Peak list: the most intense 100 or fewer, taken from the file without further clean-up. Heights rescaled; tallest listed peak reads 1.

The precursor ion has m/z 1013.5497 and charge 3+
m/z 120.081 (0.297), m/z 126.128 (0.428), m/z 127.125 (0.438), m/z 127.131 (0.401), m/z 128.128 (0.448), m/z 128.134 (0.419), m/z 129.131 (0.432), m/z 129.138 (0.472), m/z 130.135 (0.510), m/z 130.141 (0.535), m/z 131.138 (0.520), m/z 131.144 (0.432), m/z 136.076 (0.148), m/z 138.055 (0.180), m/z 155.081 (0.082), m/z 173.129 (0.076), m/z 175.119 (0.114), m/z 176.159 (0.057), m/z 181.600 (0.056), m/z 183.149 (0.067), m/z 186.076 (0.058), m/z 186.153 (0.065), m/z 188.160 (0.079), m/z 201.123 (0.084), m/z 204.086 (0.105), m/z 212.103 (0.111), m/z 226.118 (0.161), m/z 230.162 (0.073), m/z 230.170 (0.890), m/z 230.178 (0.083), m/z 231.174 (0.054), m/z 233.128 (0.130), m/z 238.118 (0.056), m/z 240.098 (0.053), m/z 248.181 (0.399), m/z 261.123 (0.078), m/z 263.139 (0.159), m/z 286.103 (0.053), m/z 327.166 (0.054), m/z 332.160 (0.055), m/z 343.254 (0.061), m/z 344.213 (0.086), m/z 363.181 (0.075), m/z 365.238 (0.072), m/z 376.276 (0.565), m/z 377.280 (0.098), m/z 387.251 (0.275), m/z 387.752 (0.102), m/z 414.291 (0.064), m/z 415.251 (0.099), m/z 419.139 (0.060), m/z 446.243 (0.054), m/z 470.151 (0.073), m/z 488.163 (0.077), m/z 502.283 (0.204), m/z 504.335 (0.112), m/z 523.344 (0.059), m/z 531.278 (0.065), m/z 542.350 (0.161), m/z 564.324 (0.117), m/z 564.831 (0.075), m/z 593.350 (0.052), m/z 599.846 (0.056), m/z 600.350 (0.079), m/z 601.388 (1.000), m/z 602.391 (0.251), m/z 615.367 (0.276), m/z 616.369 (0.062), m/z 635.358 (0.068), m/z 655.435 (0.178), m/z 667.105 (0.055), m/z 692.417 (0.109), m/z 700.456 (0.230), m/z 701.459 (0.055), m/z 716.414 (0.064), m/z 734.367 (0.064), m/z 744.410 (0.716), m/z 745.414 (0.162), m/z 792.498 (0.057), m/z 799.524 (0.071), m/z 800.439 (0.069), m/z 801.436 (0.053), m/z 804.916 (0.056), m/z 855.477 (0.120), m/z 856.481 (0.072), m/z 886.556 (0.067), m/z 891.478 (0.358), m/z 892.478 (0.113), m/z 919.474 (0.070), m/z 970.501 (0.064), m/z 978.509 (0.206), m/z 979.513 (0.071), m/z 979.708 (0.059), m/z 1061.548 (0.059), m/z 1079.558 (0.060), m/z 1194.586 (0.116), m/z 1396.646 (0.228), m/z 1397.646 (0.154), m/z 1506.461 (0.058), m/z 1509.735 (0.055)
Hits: {"(tmt)-NASLEFSTDSDLLSSLGSVSVVPQK(tmt)": "high"}
Modifications: a TMT 6/10/11-plex tag on the N-terminus and a TMT 6/10/11-plex tag on K25 | Molecular formula: C127[13C]8H222N30[15N]2O46 | Precursor error: +1.6 ppm | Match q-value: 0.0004 | Protein match: Biorientation of chromosomes in cell division 1-like 1 (Bod1l1, M0RC54) | Protein positions: 1266-1290 | Taxon: Rattus norvegicus | Order taken from the database: S10-D11, L13-V19
Explained peaks:
- F immonium, 120.081
- tag reporter, 126.128
- tag reporter, 127.125
- tag reporter, 127.131
- tag reporter, 128.128
- tag reporter, 128.134
- tag reporter, 129.131
- tag reporter, 129.138
- tag reporter, 130.135
- tag reporter, 130.141
- tag reporter, 131.138
- tag reporter, 131.144
- int SL-CO, 173.129
- int SL, 201.123
- int PQ, 226.118
- cleaved tag, 230.170
- cleaved tag iso1, 231.174
- b(1), 344.213
- y(1), 376.276
- y(1) iso1, 377.280
- b(2), 415.251
- int TDSD, 419.139
- b(3), 502.283
- y(2), 504.335
- y(3), 601.388
- y(3) iso1, 602.391
- b(4), 615.367
- b(4) iso1, 616.369
- y(4), 700.456
- y(4) iso1, 701.459
- a(5), 716.414
- b(5), 744.410
- b(5) iso1, 745.414
- y(5), 799.524
- y(6), 886.556
- b(6), 891.478
- b(6) iso1, 892.478
- b(7), 978.509
- b(7) iso1, 979.513
- b(8)-H2O, 1061.548
- b(8), 1079.558
- b(9), 1194.586
- b(11), 1396.646
- b(11) iso1, 1397.646
- b(12), 1509.735

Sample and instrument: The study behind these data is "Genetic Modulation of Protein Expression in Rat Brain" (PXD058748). The origin of the sample is Rattus norvegicus. Sample conditions: material: whole brain. The proteins had been digested by trypsin. Setup: Orbitrap Fusion, HCD.